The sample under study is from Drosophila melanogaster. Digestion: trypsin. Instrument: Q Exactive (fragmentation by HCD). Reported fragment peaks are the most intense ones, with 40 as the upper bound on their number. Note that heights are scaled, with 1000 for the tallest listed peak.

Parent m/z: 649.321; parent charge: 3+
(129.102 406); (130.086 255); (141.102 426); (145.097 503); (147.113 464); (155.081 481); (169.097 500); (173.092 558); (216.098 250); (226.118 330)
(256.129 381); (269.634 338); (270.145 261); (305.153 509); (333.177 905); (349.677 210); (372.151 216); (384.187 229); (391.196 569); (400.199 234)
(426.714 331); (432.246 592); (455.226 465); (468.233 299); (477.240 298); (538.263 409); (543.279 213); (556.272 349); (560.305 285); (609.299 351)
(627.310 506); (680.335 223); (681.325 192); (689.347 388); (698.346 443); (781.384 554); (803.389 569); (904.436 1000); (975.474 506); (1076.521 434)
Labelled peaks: y(1)-H2O at 129.102; y(1)-NH3 at 130.086; a(2) at 141.102; int. AT-CO at 145.097; y(1) at 147.113; int. AT-H2O at 155.081; b(2) at 169.097; int. AT at 173.092; int. TN at 216.098; b(3) at 270.145; y(3) at 333.177; int. NEQ at 372.151; b(4) at 384.187; y(4) at 432.246; b(5) at 455.226; b(6)-H2O at 538.263; y(5)-NH3 at 543.279; b(6) at 556.272; y(5) at 560.305; b(7)-H2O at 609.299; b(7) at 627.310; b(8)-H2O at 680.335; b(8)-NH3 at 681.325; y(6) at 689.347; b(8) at 698.346; b(9)-H2O at 781.384; y(7) at 803.389; y(8) at 904.436; y(9) at 975.474; y(10) at 1076.521
Suggested sequence: PATNATAATATATNEQVGEK - 99%
PTMs: none | Intensity explained: 79% | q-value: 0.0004 | Protein: Trailer hitch, isoform H (tral, M9PF20) | Position in protein: 440-459 | Species: Drosophila melanogaster | Precursor neutral mass: 1944.941 Da